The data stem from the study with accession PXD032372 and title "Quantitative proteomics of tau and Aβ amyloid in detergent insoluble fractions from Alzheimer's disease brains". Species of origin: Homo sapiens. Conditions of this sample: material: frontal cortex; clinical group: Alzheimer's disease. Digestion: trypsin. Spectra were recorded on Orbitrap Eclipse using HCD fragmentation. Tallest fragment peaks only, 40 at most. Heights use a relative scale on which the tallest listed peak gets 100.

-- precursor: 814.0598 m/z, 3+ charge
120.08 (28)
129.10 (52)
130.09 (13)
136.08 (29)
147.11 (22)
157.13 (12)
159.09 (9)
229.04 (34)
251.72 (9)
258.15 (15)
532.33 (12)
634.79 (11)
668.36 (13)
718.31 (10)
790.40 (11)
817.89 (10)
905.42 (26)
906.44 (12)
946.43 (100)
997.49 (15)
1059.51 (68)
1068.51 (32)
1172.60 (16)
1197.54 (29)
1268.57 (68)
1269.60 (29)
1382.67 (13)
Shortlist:
#1 KVC(cam)DNTLDIIAEYDEEWAKK | 0.99
Elemental formula: C107H166N26O37S | Theoretical neutral mass: 2439.1628 Da | Mass error: -2.1 ppm | Backbone bonds with an ion: 10 of 19 | Source protein: Kinesin-associated protein 3 (KIFAP3, Q92845) | Observed mass: 2439.158 Da
Peak identities: 129.10 [y1-18]; 130.09 [y1-17]; 136.08 [Y immonium]; 147.11 [y1]; 159.09 [W immonium]; 532.33 [y4]; 634.79 [y10^2]; 718.31 [b6]; 790.40 [y6]; 905.42 [y7]; 946.43 [b8]; 1059.51 [b9]; 1068.51 [y8]; 1172.60 [b10]; 1197.54 [y9]; 1268.57 [y10]